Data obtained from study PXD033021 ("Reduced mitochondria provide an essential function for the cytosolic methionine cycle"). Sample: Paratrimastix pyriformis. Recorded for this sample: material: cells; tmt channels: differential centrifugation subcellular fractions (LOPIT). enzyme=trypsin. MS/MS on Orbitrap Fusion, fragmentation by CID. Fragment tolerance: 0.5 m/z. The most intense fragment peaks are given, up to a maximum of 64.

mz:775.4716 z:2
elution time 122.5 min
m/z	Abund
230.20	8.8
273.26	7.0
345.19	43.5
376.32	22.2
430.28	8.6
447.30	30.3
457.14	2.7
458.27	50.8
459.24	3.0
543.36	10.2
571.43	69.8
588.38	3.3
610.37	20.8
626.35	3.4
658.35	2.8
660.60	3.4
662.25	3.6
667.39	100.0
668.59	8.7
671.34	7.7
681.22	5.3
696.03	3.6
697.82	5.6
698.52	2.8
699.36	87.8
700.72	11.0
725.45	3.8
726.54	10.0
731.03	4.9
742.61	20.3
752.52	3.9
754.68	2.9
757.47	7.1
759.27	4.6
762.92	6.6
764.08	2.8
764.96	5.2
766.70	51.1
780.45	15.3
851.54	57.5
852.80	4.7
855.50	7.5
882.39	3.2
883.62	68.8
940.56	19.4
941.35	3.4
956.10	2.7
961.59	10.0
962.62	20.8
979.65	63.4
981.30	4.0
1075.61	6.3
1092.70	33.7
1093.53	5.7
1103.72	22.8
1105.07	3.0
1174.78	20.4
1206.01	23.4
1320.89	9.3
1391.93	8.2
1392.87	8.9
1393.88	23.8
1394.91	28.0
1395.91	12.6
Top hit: (tmt)-DLIQALGYAK(tmt) 99%
Modifications: a TMT 6/10/11-plex tag on the N-terminus and a TMT 6/10/11-plex tag on K10
Elemental formula: C66[13C]8H122N14[15N]2O19
Calculated monoisotopic mass: 1548.9281 Da
Error: +0.3 ppm
Bond coverage: 9 of 9
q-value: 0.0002
Protein: Protein kinase domain-containing protein (PAPYR_478, A0ABQ8UTN7)
Residues whose order the peaks leave open: none
Fragment matches: b1 (345.19), y1 (376.32), a2 or y2-NH3 (430.28), y2 (447.30), b2 (458.27), b2+i (459.24), a3 (543.36), b3 (571.43), y3 (610.37), y4 (667.39), y4+i (668.59), b4 (699.36), b5-H2O (752.52), p-H2O^2 (766.70), y5 (780.45), y6 (851.54), a6 (855.50), b6 (883.62), b7 (940.56), y7-H2O (961.59), y7-NH3 (962.62), y7 (979.65), y8 (1092.70), y8+i (1093.53), b8 (1103.72), b9 (1174.78)